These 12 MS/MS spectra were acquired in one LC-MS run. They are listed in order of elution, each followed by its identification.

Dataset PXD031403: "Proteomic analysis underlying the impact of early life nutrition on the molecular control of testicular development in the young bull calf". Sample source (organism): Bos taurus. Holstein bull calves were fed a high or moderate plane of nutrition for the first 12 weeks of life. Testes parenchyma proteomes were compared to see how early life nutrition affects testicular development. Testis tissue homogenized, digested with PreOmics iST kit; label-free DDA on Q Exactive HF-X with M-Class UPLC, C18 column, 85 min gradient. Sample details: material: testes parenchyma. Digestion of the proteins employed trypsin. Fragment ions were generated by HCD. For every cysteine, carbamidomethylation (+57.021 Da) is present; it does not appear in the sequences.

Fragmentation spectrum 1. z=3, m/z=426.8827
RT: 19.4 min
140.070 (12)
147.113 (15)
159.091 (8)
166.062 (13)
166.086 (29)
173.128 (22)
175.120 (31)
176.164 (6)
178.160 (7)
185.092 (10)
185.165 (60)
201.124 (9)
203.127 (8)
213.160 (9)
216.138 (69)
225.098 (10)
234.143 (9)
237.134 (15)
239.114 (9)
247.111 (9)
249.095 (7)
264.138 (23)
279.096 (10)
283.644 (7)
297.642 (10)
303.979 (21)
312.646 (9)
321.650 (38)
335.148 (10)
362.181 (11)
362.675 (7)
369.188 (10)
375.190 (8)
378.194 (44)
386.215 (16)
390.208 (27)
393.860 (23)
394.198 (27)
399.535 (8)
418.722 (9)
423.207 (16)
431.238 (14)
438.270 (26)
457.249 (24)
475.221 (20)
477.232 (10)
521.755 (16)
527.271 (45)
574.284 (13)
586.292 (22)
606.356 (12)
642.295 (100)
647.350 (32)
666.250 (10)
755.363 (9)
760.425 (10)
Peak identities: y1 = 175.120, y3 = 386.215, y4 = 457.249, y5 = 586.292, y6^2 = 362.181, y9^2 = 521.755, y10^3 = 393.860, b2 = 237.134, y3-NH3 = 369.188, y8-H2O^2 = 477.232
Peptide call: VHAFTHEAPNR (0.90)

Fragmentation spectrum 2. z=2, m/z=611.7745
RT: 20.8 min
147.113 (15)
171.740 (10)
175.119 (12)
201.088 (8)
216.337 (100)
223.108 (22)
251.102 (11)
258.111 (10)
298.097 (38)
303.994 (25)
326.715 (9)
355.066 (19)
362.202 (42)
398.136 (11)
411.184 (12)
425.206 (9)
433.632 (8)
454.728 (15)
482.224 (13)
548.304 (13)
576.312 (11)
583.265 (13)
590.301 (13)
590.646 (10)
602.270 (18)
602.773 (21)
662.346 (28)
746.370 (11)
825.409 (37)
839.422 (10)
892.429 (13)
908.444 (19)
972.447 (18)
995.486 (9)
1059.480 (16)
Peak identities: y1 = 147.113, y3 = 362.202, y5 = 548.304, y6 = 662.346, y7 = 825.409, y8 = 972.447, y9 = 1059.480, b2 = 251.102, b3 = 398.136, y8-CH4SO = 908.444, a2 = 223.108, p-H2O^2 = 602.773
Peptide call: YSM[Oxidation]YNSVSQK (0.99)

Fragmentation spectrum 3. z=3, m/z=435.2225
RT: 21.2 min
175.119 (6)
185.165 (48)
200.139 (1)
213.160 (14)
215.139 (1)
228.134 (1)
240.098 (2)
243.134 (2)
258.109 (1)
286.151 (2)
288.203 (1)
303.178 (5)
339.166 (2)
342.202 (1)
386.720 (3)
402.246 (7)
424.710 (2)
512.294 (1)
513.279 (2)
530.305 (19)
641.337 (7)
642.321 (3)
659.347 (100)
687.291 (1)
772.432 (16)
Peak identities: y1 = 175.119, y7^2 = 424.710, b2 = 228.134, b3-H2O = 339.166, a2 = 200.139
Peptide call: NLEVPSSHQHR (0.85)

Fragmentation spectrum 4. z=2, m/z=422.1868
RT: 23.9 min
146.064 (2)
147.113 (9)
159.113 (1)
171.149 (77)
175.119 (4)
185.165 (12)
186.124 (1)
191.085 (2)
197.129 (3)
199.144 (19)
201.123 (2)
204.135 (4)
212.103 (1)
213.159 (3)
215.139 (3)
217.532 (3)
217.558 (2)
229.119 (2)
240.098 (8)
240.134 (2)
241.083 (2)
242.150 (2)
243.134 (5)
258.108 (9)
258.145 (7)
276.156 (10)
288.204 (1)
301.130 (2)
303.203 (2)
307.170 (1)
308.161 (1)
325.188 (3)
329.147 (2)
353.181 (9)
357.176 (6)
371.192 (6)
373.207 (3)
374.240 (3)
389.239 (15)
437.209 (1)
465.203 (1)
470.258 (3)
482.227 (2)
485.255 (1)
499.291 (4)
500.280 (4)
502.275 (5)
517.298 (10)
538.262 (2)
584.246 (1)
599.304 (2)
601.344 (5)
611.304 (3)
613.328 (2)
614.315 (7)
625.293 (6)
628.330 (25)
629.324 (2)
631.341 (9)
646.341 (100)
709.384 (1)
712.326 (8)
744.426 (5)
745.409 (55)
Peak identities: y1 = 175.119, y4 = 538.262, y5 = 625.293, y6 = 712.326, a2 = 191.085
Peptide call: MSSTFDR (0.90)

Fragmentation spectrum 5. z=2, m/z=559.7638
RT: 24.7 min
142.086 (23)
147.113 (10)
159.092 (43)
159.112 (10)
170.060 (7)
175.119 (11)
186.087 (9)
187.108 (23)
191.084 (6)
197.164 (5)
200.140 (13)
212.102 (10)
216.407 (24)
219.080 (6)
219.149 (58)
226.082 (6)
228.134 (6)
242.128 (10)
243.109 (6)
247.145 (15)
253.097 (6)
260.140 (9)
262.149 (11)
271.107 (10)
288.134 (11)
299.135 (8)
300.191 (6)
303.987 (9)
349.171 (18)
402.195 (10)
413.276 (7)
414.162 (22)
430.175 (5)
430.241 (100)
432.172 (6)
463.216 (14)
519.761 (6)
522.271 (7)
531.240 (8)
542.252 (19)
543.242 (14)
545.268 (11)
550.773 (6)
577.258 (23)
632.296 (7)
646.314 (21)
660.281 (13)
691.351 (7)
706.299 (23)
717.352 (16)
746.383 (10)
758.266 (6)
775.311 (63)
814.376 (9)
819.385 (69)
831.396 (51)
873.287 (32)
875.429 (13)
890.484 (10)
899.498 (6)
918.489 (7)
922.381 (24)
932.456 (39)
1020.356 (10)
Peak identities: y1 = 175.119, y4 = 430.241, y5 = 545.268, y6 = 646.314, y7 = 717.352, y8 = 831.396, b2 = 288.134, y8-NH3 = 814.376, a2 = 260.140, immonium W = 159.092
Peptide call: WTNATDPSAR (0.99)

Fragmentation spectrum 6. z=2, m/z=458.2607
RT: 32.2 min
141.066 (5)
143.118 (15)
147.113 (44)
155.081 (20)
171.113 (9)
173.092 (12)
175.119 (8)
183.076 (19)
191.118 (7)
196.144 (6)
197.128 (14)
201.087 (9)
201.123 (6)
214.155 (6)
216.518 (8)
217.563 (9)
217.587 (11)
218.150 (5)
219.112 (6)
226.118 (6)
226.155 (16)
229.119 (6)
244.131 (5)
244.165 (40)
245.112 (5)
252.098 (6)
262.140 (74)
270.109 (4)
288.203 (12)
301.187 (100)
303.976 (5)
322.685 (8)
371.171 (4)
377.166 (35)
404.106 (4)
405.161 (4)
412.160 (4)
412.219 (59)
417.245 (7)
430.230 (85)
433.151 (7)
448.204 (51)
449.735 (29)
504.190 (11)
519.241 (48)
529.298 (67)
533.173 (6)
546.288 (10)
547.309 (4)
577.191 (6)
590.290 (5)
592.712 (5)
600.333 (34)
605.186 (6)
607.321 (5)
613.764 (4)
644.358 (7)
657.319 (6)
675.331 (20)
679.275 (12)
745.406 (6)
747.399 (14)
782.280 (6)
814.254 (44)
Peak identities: y1 = 147.113, y2 = 218.150, y5 = 547.309, y6 = 644.358, y6^2 = 322.685, y7 = 745.406, b2 = 171.113, y2-NH3 = 201.123, y5-H2O = 529.298, a2 = 143.118, a3 = 244.165
Peptide call: AVTPSLEAK (0.95)

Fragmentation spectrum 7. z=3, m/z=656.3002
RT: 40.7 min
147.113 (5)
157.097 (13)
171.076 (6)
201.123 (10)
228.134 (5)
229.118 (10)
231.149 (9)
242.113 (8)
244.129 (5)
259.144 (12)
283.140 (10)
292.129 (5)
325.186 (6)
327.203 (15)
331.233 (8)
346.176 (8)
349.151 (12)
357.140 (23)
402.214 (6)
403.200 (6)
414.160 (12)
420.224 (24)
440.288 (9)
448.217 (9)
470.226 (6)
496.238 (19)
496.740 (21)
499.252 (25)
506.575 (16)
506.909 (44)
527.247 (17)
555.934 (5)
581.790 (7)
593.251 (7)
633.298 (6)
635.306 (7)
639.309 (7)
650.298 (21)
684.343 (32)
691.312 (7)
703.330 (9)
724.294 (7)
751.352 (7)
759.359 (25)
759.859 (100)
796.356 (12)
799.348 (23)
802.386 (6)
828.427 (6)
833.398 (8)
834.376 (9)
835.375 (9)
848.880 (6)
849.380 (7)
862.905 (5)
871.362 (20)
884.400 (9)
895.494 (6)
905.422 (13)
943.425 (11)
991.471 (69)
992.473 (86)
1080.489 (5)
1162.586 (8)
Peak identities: y5 = 633.298, y6 = 796.356, y7 = 943.425, y8 = 1080.489, y11^2 = 691.312, y13^2 = 799.348, y14^2 = 848.880, y15^2 = 884.400, p-H2O^3 = 650.298, y14^2 iso1 = 849.380
Peptide call: QAAVSETEAHFYEQNSR (0.90)

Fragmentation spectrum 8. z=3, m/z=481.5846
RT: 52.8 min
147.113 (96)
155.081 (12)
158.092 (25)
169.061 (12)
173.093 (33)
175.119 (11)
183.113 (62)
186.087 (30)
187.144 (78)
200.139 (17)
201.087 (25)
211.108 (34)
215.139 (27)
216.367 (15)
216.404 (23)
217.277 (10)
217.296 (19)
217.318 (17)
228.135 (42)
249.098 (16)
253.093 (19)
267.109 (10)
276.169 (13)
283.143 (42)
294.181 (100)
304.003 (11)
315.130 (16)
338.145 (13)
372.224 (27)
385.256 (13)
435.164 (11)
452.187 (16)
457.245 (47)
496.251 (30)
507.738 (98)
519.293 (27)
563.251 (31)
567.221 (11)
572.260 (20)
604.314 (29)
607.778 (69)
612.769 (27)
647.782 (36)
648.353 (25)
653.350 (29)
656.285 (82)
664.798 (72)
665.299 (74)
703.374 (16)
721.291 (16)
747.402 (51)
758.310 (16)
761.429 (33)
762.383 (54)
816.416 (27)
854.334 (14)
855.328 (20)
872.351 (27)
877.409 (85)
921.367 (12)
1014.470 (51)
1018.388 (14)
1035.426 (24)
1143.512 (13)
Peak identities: y1 = 175.119, y6 = 703.374, y12^2 = 653.350, b5 = 496.251, y1-NH3 = 158.092
Peptide call: HSSALPFETAQVR (0.90)
Likely co-fragmented peptide: LNAEHDGTFYFK (3+), giving y1 = 147.113, b2 = 228.135, y2 = 294.181, y3 = 457.245, y4 = 604.314, y6 = 762.383, y7 = 877.409, y8 = 1014.470, y9 = 1143.512

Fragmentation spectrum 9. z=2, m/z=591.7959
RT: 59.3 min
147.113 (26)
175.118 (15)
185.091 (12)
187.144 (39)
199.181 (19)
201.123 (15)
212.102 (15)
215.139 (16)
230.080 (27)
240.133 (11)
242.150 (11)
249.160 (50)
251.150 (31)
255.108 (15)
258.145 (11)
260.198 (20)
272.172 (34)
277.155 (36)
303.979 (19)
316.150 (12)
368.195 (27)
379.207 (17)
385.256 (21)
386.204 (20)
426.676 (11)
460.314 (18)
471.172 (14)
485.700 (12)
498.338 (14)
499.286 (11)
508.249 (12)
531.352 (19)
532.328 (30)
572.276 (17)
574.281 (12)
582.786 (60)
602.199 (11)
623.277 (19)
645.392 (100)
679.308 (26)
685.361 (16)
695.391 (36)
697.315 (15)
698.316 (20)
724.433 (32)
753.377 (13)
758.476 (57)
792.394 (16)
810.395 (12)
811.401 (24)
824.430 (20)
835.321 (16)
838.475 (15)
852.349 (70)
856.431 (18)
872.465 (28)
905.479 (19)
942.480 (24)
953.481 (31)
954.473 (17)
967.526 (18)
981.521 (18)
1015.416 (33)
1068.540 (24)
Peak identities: y1 = 175.118, y2 = 272.172, y3 = 385.256, y4 = 532.328, y5 = 695.391, y6 = 824.430, y7 = 953.481, b2-H2O = 212.102, b4-NH3 = 471.172, p-H2O^2 = 582.786
Peptide call: QTEEYFLPR (0.99)
Likely co-fragmented peptide: LHQEDNDYINASLIK (3+), giving y1 = 147.113, b2 = 251.150, y2 = 260.198, b3 = 379.207, y4 = 460.314, b4 = 508.249, y5 = 531.352, b5 = 623.277, y6 = 645.392, y7 = 758.476, b7 = 852.349, b8 = 1015.416

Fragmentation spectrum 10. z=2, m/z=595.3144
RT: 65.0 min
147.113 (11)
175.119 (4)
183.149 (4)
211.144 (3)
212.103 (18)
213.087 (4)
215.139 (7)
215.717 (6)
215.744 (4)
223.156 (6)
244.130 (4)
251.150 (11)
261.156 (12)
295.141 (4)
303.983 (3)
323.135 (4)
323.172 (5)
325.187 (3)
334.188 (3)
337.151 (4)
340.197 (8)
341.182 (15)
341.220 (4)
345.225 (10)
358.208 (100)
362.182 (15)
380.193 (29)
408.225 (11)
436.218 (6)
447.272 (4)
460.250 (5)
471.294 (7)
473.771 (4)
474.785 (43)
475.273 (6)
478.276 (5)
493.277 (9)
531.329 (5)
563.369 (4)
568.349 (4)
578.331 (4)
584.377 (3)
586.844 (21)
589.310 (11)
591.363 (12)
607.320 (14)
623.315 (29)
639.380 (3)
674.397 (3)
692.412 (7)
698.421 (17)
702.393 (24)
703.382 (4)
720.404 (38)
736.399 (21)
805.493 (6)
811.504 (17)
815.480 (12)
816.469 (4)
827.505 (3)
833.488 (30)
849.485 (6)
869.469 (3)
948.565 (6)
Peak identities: y1 = 175.119, y3 = 345.225, y4 = 460.250, y5 = 623.315, y6 = 736.399, y7 = 849.485, y8^2 = 473.771, y9-H2O^2 = 493.277, b4-H2O = 323.135, b5-H2O = 436.218
Peptide call: EGGPLLYDGIR (0.90)

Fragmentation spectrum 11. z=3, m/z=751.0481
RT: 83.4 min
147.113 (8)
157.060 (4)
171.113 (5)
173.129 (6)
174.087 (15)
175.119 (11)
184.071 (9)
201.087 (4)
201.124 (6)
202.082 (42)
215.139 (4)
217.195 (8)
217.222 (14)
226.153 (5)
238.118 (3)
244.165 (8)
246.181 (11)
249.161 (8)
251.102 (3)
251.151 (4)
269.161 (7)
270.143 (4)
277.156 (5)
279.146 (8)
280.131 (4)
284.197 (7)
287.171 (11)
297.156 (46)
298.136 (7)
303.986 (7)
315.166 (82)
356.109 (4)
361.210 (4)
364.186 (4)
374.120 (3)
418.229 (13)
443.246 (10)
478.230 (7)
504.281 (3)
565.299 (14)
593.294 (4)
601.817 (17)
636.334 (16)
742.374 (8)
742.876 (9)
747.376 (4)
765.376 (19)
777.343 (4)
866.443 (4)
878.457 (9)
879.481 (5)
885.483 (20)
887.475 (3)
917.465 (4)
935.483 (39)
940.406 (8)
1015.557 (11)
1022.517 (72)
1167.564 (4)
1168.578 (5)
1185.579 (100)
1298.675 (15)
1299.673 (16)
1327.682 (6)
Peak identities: y1 = 147.113, y2 = 244.165, y4 = 504.281, y8 = 885.483, y8^2 = 443.246, b2 = 171.113, b3 = 284.197, y2-H2O = 226.153
Peptide call: GIILYSDPADYSAPGVQPYPK (0.90)

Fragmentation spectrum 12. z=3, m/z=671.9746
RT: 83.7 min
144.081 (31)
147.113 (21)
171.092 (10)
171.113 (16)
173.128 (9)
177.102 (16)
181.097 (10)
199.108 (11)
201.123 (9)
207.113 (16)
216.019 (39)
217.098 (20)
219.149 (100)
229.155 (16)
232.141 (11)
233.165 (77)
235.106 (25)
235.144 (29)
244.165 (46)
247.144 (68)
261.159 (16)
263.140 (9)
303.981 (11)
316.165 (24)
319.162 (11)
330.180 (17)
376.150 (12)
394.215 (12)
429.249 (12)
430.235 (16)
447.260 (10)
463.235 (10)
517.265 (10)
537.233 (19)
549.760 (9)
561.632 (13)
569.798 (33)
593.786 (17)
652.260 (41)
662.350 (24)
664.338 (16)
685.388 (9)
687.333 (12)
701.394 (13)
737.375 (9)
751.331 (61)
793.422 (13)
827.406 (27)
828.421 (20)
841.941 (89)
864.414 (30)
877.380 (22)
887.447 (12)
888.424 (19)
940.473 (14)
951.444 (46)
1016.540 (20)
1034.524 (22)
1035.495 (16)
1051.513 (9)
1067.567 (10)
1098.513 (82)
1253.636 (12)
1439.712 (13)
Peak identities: y1 = 147.113, y7 = 888.424, y8 = 1035.495, y14^2 = 877.380, b2 = 261.159, a2 = 233.165
Peptide call: FINDCTDLFSELM[Oxidation]HQK (0.90)